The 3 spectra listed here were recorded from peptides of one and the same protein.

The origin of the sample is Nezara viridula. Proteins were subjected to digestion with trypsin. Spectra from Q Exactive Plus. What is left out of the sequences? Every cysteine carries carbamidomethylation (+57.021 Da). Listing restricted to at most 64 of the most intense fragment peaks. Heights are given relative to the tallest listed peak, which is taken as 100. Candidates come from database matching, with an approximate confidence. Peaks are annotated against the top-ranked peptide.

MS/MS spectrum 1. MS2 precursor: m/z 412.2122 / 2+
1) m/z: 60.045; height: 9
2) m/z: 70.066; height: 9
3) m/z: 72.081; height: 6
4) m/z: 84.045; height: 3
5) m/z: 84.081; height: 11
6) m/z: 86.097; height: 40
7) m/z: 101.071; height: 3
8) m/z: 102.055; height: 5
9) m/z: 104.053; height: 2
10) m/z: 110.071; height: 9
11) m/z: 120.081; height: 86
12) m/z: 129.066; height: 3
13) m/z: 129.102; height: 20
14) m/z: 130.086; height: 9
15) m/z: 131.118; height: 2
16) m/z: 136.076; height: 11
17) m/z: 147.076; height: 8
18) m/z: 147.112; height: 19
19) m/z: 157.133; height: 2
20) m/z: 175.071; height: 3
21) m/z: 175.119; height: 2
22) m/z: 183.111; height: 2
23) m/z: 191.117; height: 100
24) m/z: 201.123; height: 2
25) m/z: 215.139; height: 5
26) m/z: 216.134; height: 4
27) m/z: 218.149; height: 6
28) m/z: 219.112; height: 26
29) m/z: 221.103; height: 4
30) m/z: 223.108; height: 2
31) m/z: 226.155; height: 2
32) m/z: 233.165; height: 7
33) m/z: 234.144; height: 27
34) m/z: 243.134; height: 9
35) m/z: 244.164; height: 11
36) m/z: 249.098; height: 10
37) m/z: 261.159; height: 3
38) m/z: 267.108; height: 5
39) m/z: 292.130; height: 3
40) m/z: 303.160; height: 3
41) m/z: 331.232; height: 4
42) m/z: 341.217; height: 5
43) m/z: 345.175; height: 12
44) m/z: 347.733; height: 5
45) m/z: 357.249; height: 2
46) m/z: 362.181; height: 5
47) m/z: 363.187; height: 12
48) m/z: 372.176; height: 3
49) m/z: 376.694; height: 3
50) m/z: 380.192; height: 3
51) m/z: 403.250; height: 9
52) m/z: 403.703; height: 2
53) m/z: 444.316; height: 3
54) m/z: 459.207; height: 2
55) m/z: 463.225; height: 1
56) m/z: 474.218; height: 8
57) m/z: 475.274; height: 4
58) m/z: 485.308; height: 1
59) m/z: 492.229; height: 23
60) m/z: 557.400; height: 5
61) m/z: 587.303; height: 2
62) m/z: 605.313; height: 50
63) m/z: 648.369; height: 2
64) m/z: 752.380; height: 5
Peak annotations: 147.112 y1 +K | 234.144 y2 +S | 363.187 y3 +E | 492.229 y4 +E | 605.313 y5 +L | 303.160 y5(2+) | 752.380 y6 +F | 376.694 y6(2+) | 219.112 b2 +AF | 129.102 y1-H2O | 130.086 y1-NH3 | 216.134 y2-H2O | 345.175 y3-H2O | 474.218 y4-H2O | 587.303 y5-H2O | 191.117 a2 | 403.703 precursor-NH3(2+) | 215.139 int(LE-CO) | 233.165 int(FL-CO) | 243.134 int(LE) | 261.159 int(FL) | 372.176 int(LEE) | 459.207 int(LEES) | 60.045 immonium S | 84.045 immonium E-H2O | 84.081 immonium K-NH3 | 86.097 immonium L/I | 102.055 immonium E | 120.081 immonium F
Sequence: AFLEESK
Match probability: 0.99

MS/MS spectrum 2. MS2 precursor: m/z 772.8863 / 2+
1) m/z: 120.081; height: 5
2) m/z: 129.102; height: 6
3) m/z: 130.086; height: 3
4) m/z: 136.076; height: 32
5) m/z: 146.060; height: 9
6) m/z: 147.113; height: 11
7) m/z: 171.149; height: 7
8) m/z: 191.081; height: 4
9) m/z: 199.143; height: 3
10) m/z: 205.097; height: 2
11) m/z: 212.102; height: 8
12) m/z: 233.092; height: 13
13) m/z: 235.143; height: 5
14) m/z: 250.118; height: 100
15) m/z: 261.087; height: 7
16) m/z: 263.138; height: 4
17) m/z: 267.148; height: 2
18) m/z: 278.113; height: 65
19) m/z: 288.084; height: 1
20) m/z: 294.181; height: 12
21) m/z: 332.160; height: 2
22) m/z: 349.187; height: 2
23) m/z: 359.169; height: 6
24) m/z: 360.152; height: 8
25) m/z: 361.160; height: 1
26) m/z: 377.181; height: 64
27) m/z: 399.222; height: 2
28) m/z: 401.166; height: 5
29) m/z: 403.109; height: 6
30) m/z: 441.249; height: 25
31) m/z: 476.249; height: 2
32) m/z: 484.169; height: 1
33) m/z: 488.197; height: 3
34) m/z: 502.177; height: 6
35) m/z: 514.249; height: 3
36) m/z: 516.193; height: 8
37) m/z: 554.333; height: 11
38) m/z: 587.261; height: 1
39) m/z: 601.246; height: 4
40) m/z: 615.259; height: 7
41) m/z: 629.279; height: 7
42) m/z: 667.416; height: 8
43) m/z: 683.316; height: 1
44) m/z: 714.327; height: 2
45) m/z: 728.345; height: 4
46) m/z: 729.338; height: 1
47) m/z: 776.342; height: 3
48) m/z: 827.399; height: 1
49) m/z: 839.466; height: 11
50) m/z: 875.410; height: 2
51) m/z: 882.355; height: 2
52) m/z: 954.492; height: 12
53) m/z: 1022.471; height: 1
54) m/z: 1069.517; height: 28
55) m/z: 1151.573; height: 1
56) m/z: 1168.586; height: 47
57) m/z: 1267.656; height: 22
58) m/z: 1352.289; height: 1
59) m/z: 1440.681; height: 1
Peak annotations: 147.113 y1 +K | 294.181 y2 +F | 441.249 y3 +F | 554.333 y4 +I | 667.416 y5 +I | 839.466 y7 +GD | 954.492 y8 +D | 1069.517 y9 +D | 1168.586 y10 +V | 1267.656 y11 +V | 278.113 b2 +NY | 377.181 b3 +V | 476.249 b4 +V | 129.102 y1-H2O | 130.086 y1-NH3 | 261.087 b2-NH3 | 359.169 b3-H2O | 360.152 b3-NH3 | 250.118 a2 | 349.187 a3 | 171.149 int(VV-CO) | 199.143 int(VV) | 235.143 int(YV-CO) | 263.138 int(YV) | 288.084 int(DDG) | 399.222 int(GDII) | 401.166 int(DGDI) | 403.109 int(DDGD) | 120.081 immonium F | 136.076 immonium Y
Sequence: NYVVDDGDIIFFK
Match probability: 0.99

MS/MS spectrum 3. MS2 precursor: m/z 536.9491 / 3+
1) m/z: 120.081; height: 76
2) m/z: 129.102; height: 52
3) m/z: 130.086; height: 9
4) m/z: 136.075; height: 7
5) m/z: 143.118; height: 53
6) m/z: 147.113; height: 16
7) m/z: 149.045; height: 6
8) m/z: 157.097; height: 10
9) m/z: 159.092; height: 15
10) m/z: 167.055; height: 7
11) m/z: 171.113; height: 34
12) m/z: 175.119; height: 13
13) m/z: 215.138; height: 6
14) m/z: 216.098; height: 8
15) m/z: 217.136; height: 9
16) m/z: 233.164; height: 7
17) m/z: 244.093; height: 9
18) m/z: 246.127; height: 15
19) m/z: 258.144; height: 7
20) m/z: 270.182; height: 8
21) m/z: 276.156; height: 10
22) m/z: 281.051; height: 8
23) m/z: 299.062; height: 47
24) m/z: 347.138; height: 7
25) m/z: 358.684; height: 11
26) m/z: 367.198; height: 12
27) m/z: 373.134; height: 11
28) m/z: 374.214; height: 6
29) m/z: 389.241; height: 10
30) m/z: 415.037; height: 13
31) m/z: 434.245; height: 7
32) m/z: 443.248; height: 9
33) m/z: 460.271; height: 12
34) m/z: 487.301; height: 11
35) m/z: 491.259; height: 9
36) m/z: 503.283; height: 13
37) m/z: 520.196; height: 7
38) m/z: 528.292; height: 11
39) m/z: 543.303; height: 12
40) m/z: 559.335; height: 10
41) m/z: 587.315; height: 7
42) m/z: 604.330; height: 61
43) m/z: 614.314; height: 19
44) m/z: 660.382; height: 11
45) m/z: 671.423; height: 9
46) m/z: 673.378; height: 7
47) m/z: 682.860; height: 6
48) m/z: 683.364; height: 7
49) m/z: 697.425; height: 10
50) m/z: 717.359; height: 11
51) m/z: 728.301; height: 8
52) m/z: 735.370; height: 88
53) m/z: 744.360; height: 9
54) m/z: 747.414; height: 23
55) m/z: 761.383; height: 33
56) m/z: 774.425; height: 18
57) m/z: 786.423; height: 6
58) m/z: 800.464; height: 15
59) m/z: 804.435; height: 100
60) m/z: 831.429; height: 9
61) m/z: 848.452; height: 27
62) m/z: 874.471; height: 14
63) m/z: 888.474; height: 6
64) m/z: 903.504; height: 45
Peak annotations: 147.113 y1 +K | 276.156 y2 +E | 389.241 y3 +L | 503.283 y4 +N | 604.330 y5 +T | 735.370 y6 +M | 848.452 y7 +L | 614.314 b5 | 761.383 b6 +F | 874.471 b7 +L | 129.102 y1-H2O | 130.086 y1-NH3 | 258.144 y2-H2O | 717.359 y6-H2O | 831.429 y7-NH3 | 744.360 b6-NH3 | 347.138 int(MTN) | 373.134 int(DQE) | 120.081 immonium F
Sequence: LKDQEFLMTNLEK
Match probability: 0.99

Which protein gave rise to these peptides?
Obg-like ATPase 1 (NEZAVI_LOCUS12966, A0A9P0HMG8).

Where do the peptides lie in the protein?
LKDQEFLMTNLEK (153-165), AFLEESK (279-285), NYVVDDGDIIFFK (372-384).

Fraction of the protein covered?
They cover 33 of 397 residues (8%).